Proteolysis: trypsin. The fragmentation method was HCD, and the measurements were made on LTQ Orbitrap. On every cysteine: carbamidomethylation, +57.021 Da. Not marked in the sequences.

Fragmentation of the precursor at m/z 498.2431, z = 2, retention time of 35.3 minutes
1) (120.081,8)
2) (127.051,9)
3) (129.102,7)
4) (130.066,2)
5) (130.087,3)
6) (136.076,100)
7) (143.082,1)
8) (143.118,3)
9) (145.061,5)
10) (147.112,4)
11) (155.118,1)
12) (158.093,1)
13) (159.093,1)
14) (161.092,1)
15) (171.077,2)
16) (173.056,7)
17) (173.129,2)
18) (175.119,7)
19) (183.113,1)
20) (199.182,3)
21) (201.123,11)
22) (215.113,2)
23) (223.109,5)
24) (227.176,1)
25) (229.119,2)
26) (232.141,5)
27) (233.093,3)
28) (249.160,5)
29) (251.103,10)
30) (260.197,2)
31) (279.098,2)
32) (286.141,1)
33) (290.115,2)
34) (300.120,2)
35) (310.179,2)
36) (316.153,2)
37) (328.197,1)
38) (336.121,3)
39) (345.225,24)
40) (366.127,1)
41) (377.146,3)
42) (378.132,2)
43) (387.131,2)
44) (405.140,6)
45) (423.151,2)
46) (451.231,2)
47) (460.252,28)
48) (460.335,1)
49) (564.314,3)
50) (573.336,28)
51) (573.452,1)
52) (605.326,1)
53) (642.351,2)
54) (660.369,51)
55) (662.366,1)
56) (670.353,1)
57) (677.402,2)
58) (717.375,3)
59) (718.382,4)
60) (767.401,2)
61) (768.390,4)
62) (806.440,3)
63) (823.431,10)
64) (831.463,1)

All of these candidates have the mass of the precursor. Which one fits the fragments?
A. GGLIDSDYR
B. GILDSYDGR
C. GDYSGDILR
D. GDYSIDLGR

GDYSIDLGR, labeled D. In terms of matched b and y ions, the counts are 1 for A, 2 for B, 7 for C and 10 for D.

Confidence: 0.99
Ion assignments: imm(Y) = 136.076; y6 = 660.369; y4 = 460.252; y5 = 573.336; y3 = 345.225; int. SI = 201.123; y7 = 823.431; int. YS = 251.103; y1 = 175.119; b2 = 173.056; b4-H2O = 405.140; int. YS-CO = 223.109; a2 = 145.061; y2 = 232.141; b3 = 336.121; int. YS-H2O = 233.093; int. SI-CO = 173.129; int. ID = 229.119; int. SID = 316.153; y2-NH3 = 215.113; b4 = 423.151; int. DY = 279.098; y3-NH3 = 328.197; int. SI-H2O = 183.113; int. DLG = 286.141; y1-NH3 = 158.093